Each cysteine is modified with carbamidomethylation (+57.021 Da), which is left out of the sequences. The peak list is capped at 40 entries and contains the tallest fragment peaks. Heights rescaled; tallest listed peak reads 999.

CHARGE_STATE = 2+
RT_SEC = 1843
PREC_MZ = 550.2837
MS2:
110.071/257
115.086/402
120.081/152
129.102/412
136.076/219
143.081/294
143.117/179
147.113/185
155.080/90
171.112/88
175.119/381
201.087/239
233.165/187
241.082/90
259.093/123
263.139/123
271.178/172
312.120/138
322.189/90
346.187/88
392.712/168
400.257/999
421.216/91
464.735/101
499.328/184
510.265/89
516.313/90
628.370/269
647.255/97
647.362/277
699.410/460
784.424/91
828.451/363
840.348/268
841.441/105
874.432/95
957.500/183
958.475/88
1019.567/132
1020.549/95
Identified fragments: 147.113 is y1 +K, 400.257 is y4 +PGV, 499.328 is y5 +V, 628.370 is y6 +E, 699.410 is y7 +A, 828.451 is y8 +E, 957.500 is y9 +E, 143.081 is b2 +AA, 129.102 is y1-H2O, 115.086 is a2, 201.087 is int(AE), 241.082 is int(EE-H2O), 259.093 is int(EE)
Peptide: AAEEAEVPGVK
Estimated probability: 99%
Modifications: none
Chemical formula: C47H78N12O18
Precursor mass error: -2.6 ppm
Matched intensity: 52%
Bonds covered: 7 of 10
From protein: Chloride intracellular channel protein 6 (CLIC6, Q96NY7)
Protein positions: 330-340
Taxon: Homo sapiens
Measured neutral mass: 1098.553 Da
Order not shown by the fragments: P8-V10

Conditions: Origin (species): Homo sapiens. The digest was prepared with trypsin. Acquisition instrument: Orbitrap Fusion Lumos.